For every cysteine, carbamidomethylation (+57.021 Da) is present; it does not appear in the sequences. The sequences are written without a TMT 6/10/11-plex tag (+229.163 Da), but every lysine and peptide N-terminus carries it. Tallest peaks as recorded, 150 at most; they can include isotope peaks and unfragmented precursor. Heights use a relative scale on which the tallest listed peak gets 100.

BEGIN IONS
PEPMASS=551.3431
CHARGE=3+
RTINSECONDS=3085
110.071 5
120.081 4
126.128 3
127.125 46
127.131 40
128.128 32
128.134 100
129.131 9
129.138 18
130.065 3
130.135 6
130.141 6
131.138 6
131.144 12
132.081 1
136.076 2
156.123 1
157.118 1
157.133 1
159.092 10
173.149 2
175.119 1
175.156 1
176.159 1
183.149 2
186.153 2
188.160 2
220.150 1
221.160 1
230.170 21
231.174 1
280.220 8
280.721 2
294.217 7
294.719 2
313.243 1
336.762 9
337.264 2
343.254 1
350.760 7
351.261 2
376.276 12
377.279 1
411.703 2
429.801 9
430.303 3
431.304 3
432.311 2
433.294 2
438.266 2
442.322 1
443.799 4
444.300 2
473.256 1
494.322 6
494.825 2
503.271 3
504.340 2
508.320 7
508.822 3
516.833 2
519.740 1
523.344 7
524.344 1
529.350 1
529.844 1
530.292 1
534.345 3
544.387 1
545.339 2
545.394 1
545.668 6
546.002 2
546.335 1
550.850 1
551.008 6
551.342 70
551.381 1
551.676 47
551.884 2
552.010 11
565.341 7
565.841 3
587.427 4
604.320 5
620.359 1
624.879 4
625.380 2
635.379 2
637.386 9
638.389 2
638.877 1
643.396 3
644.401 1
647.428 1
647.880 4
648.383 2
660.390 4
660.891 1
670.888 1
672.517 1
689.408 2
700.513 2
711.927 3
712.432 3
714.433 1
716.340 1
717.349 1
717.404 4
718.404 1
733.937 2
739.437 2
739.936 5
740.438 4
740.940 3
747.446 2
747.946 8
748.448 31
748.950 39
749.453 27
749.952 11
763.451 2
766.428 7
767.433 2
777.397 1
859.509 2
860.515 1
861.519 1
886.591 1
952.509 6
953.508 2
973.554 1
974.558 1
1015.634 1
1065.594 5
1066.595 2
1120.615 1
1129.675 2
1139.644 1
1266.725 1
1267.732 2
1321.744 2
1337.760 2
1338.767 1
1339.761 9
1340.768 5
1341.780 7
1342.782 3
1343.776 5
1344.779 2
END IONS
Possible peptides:
#1 KLWENFK: very high
PTMs: only the fixed ones
Molecular formula: C71[13C]12H129N14[15N]3O17
Precursor mass error: +0.5 ppm
Bond coverage: 6 of 6
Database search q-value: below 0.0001
Source protein: Dermokine (Dmkn, Q6P253)
Order not shown by the fragments: none
Peak identities: 120.081 -> immonium F | 126.128 -> reporter | 127.125 -> reporter | 127.131 -> reporter | 128.128 -> reporter | 128.134 -> reporter | 129.131 -> reporter | 129.138 -> reporter | 130.135 -> reporter | 130.141 -> reporter | 131.138 -> reporter | 131.144 -> reporter | 159.092 -> immonium W | 230.170 -> intact tag | 231.174 -> intact tag isotope | 294.217 -> b1++ | 294.719 -> b1++ isotope | 350.760 -> b2++ | 351.261 -> b2++ isotope | 376.276 -> y1 | 377.279 -> y1 isotope | 443.799 -> b3++ | 444.300 -> b3++ isotope | 508.320 -> b4++ | 508.822 -> b4++ isotope | 523.344 -> y2 | 524.344 -> y2 isotope | 545.339 -> prec-H2O+++ | 545.668 -> prec-NH3+++ | 546.002 -> prec-NH3+++ isotope | 546.335 -> prec-NH3+++ 2nd isotope | 551.342 -> prec+++ | 551.676 -> prec+++ isotope | 552.010 -> prec+++ 2nd isotope | 565.341 -> b5++ | 565.841 -> b5++ isotope | 587.427 -> b1 | 620.359 -> y3-NH3 | 637.386 -> y3 | 638.389 -> y3 isotope | 638.877 -> b6++ | 672.517 -> a2 | 700.513 -> b2 | 766.428 -> y4 | 767.433 -> y4 isotope | 886.591 -> b3 | 952.509 -> y5 | 953.508 -> y5 isotope | 1015.634 -> b4 | 1065.594 -> y6 | 1066.595 -> y6 isotope | 1129.675 -> b5

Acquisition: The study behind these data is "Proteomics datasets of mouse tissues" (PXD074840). Origin (species): Mus musculus. Proteolysis was carried out with trypsin. MS instrument: Orbitrap Exploris 240 | fragmentation: HCD.